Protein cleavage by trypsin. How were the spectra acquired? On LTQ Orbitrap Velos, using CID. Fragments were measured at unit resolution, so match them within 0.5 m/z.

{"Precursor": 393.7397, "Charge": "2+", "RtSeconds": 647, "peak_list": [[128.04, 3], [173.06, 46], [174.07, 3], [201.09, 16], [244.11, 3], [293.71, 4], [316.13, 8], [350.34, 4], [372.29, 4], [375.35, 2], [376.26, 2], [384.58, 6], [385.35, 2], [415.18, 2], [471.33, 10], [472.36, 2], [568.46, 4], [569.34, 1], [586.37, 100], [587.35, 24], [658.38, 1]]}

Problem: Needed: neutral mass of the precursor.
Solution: A neutral mass of 785.465 Da follows from (m/z − 1.00728) × 2.

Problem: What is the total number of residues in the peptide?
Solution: 7 amino acid residues.

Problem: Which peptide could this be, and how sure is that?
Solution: SIDVKPK
Probability correct: 99%
Other contenders: nothing close

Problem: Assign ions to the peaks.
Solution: 244.11 y2; 372.29 y3; 471.33 y4; 586.37 y5; 293.71 y5^2; 350.34 y6^2; 201.09 b2; 316.13 b3; 415.18 b4; 568.46 y5-H2O; 173.06 a2; 472.36 y4 13C; 587.35 y5 13C

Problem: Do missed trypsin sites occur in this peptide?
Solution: None present.